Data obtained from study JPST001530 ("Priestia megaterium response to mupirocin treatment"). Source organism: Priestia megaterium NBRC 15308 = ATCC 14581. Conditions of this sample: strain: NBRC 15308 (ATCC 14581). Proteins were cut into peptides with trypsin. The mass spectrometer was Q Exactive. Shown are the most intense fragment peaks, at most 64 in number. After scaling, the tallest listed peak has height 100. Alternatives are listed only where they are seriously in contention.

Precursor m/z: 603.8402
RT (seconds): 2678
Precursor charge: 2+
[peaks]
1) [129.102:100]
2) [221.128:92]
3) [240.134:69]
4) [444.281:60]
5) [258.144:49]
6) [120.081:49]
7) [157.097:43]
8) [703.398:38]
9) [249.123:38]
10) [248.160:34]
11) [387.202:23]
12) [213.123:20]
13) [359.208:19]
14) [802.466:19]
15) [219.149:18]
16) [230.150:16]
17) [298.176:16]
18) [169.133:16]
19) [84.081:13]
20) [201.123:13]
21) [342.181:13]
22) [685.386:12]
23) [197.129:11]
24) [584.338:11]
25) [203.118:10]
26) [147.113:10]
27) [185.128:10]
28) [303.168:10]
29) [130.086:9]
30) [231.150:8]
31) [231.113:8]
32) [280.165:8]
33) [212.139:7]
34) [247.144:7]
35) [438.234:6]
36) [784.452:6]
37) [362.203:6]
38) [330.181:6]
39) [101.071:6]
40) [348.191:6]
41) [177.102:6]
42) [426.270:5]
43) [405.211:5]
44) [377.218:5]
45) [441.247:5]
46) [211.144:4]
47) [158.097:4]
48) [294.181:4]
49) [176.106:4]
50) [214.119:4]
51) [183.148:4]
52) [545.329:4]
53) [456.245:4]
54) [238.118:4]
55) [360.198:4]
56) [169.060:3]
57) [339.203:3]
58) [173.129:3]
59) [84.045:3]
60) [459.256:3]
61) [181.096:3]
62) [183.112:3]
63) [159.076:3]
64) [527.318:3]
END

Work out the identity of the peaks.
84.08,imm. K-NH3
120.08,imm. F
129.10,a2
130.09,y1-NH3
147.11,y1
157.10,b2
159.08,internal TG
169.13,internal PV-CO
173.13,internal VT-CO
183.11,internal VT-H2O
197.13,internal PV
201.12,internal VT
219.15,internal FV-CO
221.13,internal TF-CO
230.15,a3
231.11,internal TF-H2O
240.13,b3-H2O
247.14,internal FV
248.16,y2
249.12,internal TF
258.14,b3
280.17,internal TPV-H2O
298.18,internal TPV
330.18,internal VTF-H2O
348.19,internal VTF
377.22,a4
387.20,b4-H2O
405.21,b4
426.27,y4-H2O
444.28,y4
527.32,y5-H2O
545.33,y5
584.34,y6-H2O
685.39,y7-H2O
703.40,y7
784.45,y8-H2O
802.47,y8

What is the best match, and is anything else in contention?
GVTFVTGTPVTK (confidence 0.99)